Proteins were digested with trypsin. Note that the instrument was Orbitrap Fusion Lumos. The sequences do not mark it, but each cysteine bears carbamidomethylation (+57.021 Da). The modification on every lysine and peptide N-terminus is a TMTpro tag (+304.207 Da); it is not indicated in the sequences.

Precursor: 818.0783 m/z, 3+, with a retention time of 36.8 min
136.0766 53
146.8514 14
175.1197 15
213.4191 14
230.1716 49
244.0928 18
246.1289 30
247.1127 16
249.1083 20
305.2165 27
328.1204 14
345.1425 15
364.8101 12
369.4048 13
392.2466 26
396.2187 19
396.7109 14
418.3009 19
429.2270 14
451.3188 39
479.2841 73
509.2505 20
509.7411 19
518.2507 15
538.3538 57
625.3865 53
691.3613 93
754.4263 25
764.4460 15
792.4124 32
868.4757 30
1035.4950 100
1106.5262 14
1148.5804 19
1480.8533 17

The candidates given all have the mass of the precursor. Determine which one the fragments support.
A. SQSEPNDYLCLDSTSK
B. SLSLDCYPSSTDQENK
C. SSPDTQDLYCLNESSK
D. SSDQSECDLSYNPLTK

C
Number of matched b and y ions: 3 for A, 2 for B, 11 for C and 3 for D.

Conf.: confident, 99%
Explained peaks: 136.0766: immonium Y, 244.0928: int QD, 305.2165: intact tag, 345.1425: int DTQ, 392.2466: b_1, 451.3188: y_1, 479.2841: b_2, 538.3538: y_2, 625.3865: y_3, 691.3613: b_4, 754.4263: y_4, 792.4124: b_5, 868.4757: y_5, 1035.4950: b_7, 1148.5804: b_8